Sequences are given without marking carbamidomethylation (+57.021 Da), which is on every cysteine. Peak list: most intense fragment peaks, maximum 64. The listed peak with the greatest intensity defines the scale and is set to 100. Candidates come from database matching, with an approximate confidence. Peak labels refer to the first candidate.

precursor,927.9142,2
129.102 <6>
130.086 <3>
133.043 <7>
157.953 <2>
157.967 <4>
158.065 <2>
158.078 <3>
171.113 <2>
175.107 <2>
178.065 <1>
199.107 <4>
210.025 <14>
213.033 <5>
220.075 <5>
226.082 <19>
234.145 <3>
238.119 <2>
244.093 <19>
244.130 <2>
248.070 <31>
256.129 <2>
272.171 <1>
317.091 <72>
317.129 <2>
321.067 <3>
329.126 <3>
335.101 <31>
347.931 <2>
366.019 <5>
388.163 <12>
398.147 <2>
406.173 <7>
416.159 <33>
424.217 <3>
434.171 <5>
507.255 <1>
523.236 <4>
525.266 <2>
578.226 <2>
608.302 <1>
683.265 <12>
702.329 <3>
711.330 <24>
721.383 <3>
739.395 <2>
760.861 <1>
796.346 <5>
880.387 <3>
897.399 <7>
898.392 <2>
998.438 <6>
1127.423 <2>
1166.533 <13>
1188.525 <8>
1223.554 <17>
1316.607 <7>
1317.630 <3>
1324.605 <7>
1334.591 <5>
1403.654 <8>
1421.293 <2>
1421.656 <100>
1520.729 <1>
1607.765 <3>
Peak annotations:
234.145,y2
523.236,y5
683.265,y6
796.346,y7
897.399,y8
998.438,y9
1166.533,y11
1223.554,y12
1324.605,y13
1421.656,y14
711.330,y14^2
1520.729,y15
760.861,y15^2
1607.765,y16
248.070,b2
335.101,b3
434.171,b4
1403.654,y14-H2O
702.329,y14-H2O^2
317.091,b3-H2O
416.159,b4-H2O
220.075,a2
406.173,a4
171.113,int PT-CO
199.107,int PT
238.119,int PTG-H2O
244.130,int DK
256.129,int PTG
424.217,int PTGPA
525.266,int PTGPAT
133.043,Imm-C(cam)
Candidate peptides:
#1 SCSVPTGPATTICSSDKS (prob. 0.99)
Explained intensity: 74% | Backbone bonds with an ion: 12 of 17 | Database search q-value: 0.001 | Measured neutral mass: 1853.814 Da | Specificity: one end was not made by the enzyme | Stretches of unproven order: S1-C2, P8-A9, S14-D16, K17-S18

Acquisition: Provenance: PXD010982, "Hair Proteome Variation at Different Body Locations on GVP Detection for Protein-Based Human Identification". The sample was prepared from Homo sapiens. Experimental condition: material: hair. Enzyme used for proteolysis: trypsin. Acquired on Q Exactive with HCD.